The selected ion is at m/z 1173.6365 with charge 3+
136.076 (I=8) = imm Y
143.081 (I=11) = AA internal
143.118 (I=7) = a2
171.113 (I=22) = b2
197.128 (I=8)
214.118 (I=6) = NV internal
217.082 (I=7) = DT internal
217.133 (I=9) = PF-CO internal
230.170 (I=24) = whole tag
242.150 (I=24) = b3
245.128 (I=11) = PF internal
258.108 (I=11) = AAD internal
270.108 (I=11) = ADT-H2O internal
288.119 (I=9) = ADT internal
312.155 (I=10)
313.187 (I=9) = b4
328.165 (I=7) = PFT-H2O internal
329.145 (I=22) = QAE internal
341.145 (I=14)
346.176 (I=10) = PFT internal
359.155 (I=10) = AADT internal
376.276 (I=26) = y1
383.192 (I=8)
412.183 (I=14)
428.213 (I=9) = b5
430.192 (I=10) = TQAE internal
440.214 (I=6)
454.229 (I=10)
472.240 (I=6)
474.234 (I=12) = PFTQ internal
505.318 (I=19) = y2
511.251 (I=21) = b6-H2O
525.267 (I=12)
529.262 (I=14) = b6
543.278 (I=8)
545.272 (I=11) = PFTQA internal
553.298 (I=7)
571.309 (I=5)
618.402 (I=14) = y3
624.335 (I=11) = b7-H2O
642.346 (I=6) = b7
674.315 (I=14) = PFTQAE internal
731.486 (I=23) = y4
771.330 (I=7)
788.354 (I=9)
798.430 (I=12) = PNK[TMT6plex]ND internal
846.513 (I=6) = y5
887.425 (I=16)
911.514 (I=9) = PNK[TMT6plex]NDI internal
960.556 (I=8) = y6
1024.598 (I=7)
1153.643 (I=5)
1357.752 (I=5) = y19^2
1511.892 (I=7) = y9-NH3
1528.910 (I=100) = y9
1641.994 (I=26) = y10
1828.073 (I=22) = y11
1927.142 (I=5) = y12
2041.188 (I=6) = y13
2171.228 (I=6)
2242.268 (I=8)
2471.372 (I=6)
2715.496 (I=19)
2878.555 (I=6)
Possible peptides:
  VAAADTIYPFTQAENVWLPNK[TMT6plex]NDIIEK[TMT6plex]: very high, 99%
Calculated mass: 3517.8863 Da
Precursor error: +0.4 ppm
Intensity explained: 76%
Measured neutral mass: 3517.888 Da

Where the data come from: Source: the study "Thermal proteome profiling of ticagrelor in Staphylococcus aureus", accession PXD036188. The sample was prepared from Staphylococcus aureus. The sample: tmt mix: ticagrelor doses and temperatures (2D thermal proteome profiling). Protease for the digest: trypsin. The instrument used was Q Exactive.